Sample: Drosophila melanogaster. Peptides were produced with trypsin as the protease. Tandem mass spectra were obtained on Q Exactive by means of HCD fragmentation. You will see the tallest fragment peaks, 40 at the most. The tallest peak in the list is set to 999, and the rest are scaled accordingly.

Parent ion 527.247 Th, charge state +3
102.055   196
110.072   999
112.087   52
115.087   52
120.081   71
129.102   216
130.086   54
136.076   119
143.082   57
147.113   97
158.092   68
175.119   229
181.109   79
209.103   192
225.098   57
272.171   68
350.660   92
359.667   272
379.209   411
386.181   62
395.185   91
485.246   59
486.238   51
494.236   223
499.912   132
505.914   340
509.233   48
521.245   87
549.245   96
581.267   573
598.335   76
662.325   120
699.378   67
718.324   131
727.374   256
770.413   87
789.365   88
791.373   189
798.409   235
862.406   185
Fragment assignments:
175.12 → y1 +R
379.21 → y3 +GF
494.24 → y4 +N(+0.98)
581.27 → y5 +S
718.32 → y6 +H
359.67 → y6 2+
789.37 → y7 +A
395.19 → y7 2+
549.25 → b5
662.33 → b6 +L
791.37 → b7 +E
862.41 → b8 +A
158.09 → y1-NH3
350.66 → y6-H2O 2+
386.18 → y7-H2O 2+
485.25 → b5-CH4SO
727.37 → b7-CH4SO
798.41 → b8-CH4SO
505.91 → p-CH4SO 3+
521.25 → p-H2O 3+
181.11 → internal-AH-CO
209.10 → internal-AH
225.10 → internal-HS
102.06 → immonium E
110.07 → immonium H
112.09 → immonium R-NH3
120.08 → immonium F
Likeliest peptide: RM(+15.99)TGSLEAHSN(+0.98)GFR, 99%
Modified residues: oxidation on M2 and deamidation on N11
Chemical formula: C64H102N22O23S
Monoisotopic mass: 1578.7209 Da
Share of listed intensity explained: 83%
Bonds covered: 8 of 13
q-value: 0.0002
Protein: FACT complex subunit spt16 (dre4, Q8IRG6)
Position in protein: 681-694
Taxon: Drosophila melanogaster
Observed mass: 1578.719 Da
Order not shown by the fragments: R1-S5, G12-F13